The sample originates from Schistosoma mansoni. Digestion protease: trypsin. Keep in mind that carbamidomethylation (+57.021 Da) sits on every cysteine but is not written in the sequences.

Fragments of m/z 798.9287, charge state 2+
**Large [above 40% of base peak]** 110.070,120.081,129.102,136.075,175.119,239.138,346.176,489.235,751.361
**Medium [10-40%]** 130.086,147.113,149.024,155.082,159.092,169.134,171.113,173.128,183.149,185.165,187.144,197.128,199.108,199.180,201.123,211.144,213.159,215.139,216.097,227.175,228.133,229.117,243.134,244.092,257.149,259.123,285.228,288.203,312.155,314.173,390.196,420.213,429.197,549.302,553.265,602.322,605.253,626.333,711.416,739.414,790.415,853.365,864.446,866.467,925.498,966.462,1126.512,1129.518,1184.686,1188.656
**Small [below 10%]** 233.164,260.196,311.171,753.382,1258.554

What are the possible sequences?
* [Acetyl]-TLYSIILPTYNEK [99%]

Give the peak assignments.
- 129.102: y1-H2O
- 130.086: y1-NH3
- 136.075: immonium Y
- 147.113: y1
- 239.138: b2-H2O
- 257.149: b2
- 390.196: y3
- 420.213: b3
- 489.235: b4-H2O
- 553.265: y4
- 602.322: b5-H2O
- 605.253: internal-PTYNE
- 751.361: y6
- 790.415: prec-NH3 2+
- 864.446: y7

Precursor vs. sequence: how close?
Expected m/z 798.9296; deviation -1.1 ppm.

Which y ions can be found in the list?
y1, y3, y4, y6 and y7.

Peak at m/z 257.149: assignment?
Ion: b2. m/z: 257.149. Corresponds to the first 2 residues (TL), charge 1+.

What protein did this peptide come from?
Dolichol-phosphate mannosyltransferase subunit 1 (DPM, Q9GYZ1), residues 2 to 14 (other genes whose proteins hold it: 1).